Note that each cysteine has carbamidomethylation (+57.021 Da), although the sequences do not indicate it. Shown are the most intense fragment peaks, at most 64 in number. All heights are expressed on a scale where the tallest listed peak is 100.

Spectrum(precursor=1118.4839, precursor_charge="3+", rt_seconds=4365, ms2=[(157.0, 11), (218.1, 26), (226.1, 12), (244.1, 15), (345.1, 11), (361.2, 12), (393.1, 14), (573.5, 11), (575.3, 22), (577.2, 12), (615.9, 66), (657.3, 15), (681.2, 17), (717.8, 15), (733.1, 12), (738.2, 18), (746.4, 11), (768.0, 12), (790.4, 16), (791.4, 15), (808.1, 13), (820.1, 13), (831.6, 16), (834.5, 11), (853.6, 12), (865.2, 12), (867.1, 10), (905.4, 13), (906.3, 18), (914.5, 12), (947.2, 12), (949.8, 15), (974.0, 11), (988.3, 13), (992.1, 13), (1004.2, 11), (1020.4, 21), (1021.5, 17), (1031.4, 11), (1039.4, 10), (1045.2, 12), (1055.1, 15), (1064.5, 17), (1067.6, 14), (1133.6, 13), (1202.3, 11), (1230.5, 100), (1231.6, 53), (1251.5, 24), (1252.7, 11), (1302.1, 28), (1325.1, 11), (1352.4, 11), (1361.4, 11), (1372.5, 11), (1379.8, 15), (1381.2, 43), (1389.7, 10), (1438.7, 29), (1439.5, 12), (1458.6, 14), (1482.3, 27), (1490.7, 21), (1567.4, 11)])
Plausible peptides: {"GVSM(+15.99)SDGTTDFQETAGDYNMPIDDSKVEEAK": "near certain"}
PTMs: oxidation on M4
Calculated mass: 3352.4235 Da
Explained intensity: 52%
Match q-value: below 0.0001
Organism: Filifactor alocis
Stretches of unproven order: G1-V2, D10-E13, T14-A15, G16-M20, S25-K26, V27-E29, A30-K31
Assignments: 218.1 -> y2, 575.3 -> y5, 790.4 -> y7, 905.4 -> y8, 1020.4 -> y9, 1133.6 -> y10, 1230.5 -> y11, 615.9 -> y11^2, 906.3 -> y16^2, 992.1 -> y18^2, 1251.5 -> y22^2, 1302.1 -> y23^2, 1352.4 -> y24^2, 1381.2 -> y25^2, 1438.7 -> y26^2, 1482.3 -> y27^2, 157.0 -> b2, 244.1 -> b3, 1458.6 -> y13-NH3, 226.1 -> b3-H2O, 1021.5 -> y9 isotope, 1231.6 -> y11 isotope

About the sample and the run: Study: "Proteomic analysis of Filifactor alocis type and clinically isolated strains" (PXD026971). The sample derives from Filifactor alocis. Sample conditions: material: cells; medium: fastidious anaerobe agar; time: 3 days; extract: tryptic digest (PreOmics iST). Protein digestion was performed with trypsin. Mass spectrometer: Orbitrap Fusion. Fragmentation method: HCD. Fragments were measured at unit resolution, so match them within 0.5 m/z.